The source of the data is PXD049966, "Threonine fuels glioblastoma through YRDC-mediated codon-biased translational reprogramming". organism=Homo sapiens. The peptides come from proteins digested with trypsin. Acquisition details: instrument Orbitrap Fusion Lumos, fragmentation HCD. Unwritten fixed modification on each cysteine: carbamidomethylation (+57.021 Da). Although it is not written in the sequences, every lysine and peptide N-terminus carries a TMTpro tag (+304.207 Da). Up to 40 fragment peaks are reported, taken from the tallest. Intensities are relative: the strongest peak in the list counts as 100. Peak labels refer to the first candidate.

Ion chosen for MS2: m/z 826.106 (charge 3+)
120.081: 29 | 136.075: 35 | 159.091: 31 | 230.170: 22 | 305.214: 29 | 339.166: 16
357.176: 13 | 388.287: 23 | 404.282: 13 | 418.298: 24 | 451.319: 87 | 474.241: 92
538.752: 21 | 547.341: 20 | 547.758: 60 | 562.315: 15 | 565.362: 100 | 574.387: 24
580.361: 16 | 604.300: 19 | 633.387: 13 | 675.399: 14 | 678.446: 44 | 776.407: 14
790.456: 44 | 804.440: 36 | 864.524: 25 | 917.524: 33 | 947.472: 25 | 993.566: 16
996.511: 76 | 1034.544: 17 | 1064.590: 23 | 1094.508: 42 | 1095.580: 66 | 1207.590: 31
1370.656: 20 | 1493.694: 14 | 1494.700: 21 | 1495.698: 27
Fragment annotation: y(1)+ +K 451.319 | y(2)+ +N 565.362 | y(3)+ +I 678.446 | y(4)+ +W 864.524 | y(5)+ +E 993.566 | b(2)+ +QE 562.315 | b(4)+ +VD 776.407 | b(6)+ +NG 947.472 | b(7)+ +M(ox) 1094.508 | b(8)+ +L 1207.590 | b(9)+ +Y 1370.656 | a(3)+ 633.387 | immonium Y 136.075 | immonium W 159.091 | whole tag 305.214
Possible peptides:
1. QEVDNGM(ox)LYLEWINK | 99%
Modified residues: oxidation on M7; Intensity explained: 41%; Backbone bonds with an ion: 11 of 14; From protein: Apoptotic protease-activating factor 1 (APAF1, O14727); Location: 586-600